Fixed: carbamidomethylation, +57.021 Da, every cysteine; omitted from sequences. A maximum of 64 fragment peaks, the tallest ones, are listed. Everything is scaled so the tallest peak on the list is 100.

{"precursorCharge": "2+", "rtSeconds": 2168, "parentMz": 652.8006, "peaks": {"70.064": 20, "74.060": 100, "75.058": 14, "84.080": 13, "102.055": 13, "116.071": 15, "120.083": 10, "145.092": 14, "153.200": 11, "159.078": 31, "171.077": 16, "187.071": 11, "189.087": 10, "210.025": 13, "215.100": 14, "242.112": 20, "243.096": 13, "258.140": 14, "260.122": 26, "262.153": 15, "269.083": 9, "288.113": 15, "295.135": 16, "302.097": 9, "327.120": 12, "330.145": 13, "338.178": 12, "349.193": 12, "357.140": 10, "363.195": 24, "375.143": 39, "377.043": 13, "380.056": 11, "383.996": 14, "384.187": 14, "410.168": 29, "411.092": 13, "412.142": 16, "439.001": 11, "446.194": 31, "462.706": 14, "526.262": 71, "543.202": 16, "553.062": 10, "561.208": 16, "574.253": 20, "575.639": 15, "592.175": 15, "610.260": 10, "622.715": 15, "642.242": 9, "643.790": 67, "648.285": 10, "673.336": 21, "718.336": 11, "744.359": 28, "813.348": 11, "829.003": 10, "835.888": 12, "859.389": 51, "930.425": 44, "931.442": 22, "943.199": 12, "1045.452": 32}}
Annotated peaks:
- 74.060: a(1)
- 120.083: imm(F)
- 159.078: b(2)
- 171.077: internal TS-H2O
- 187.071: internal DA
- 189.087: internal TS
- 242.112: b(3)-H2O
- 260.122: b(3)
- 262.153: y(2)
- 302.097: internal DAD
- 357.140: b(4)-H2O
- 363.195: y(3)
- 375.143: b(4)
- 446.194: b(5)
- 526.262: y(4)
- 543.202: b(6)-H2O
- 561.208: b(6)
- 643.790: p-H2O^2
- 673.336: y(5)
- 744.359: y(6)
- 859.389: y(7)
- 930.425: y(8)
- 1045.452: y(9)
Match: TGTDADAFYTSR (strong)
Mods: none; Mass error: +14.2 ppm; Share of listed intensity explained: 55%; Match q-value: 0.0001; Species: Haloferax mediterranei; Measured neutral mass: 1303.587 Da; Residues whose order the peaks leave open: T1-G2, S11-R12

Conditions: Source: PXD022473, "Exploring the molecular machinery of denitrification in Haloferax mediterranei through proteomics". Sample organism: Haloferax mediterranei ATCC 33500. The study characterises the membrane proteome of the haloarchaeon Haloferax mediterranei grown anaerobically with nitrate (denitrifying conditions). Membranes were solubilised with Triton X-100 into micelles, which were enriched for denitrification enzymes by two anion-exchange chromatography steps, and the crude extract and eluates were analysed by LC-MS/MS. Membrane pellet solubilised with Triton X-100, enriched by DEAE-Sepharose then Q-Sepharose; TCA precipitation, reduction, alkylation, trypsin in-solution digestion, C18 desalting; Agilent 1290 LC with AdvanceBio peptide mapping column, 6550 QTOF, positive ESI, Auto MS/MS top 20. Proteolysis: trypsin. The data were collected using CID fragmentation.